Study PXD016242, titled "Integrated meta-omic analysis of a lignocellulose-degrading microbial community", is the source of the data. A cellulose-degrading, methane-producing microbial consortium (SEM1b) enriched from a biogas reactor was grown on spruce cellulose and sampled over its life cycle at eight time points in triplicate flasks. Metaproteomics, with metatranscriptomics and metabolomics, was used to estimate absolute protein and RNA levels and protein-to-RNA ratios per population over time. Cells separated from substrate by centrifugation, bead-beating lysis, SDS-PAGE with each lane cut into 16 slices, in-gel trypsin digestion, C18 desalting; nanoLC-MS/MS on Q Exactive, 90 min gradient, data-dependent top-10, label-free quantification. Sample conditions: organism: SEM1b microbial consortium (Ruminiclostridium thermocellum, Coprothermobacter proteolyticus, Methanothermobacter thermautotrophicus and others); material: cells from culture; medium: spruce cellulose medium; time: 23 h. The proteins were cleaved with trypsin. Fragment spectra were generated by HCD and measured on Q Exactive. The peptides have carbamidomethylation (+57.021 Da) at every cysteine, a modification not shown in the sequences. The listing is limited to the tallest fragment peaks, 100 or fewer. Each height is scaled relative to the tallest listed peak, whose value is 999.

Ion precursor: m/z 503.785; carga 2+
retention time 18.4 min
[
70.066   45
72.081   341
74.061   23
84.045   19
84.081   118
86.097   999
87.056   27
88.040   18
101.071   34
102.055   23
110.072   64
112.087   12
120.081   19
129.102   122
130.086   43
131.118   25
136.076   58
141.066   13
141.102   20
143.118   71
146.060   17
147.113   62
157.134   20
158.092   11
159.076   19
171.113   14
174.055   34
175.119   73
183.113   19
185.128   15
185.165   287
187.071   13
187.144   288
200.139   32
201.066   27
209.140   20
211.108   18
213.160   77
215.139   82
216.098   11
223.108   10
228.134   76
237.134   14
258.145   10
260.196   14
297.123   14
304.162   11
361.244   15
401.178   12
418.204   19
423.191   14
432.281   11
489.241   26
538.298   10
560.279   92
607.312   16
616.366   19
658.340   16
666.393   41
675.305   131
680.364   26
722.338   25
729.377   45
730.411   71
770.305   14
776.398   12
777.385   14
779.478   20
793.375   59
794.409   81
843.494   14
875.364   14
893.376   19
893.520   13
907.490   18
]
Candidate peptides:
1. VLNTM[Oxidation]ATLK	0.99
Mods: oxidation on M5 | Monoisotopic mass: 1005.5529 Da | Share of listed intensity explained: 68% | Backbone bonds with an ion: 7 of 8 | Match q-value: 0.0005 | Source protein: Radical SAM domain protein (COPRO5265_0683, B5Y8D4) | Position in protein: 216-224 | Measured neutral mass: 1005.555 Da | Residues the ladder does not order: T4-M5
Peak assignments: V immonium 72.081; T immonium 74.061; K-NH3 immonium 84.081; L/I immonium 86.097; N immonium 87.056; y1-H2O 129.102; y1-NH3 130.086; y1 147.113; a2 185.165; TL-CO internal 187.144; LN-CO internal 200.139; b2 213.160; TL internal 215.139; NT internal 216.098; LN internal 228.134; y2 260.196; y3 361.244; y4 432.281; y6-CH4SO 616.366; y6 680.364; y7-CH4SO 730.411; y7-H2O 776.398; y7-NH3 777.385; y7 794.409; y8-CH4SO 843.494; y8 907.490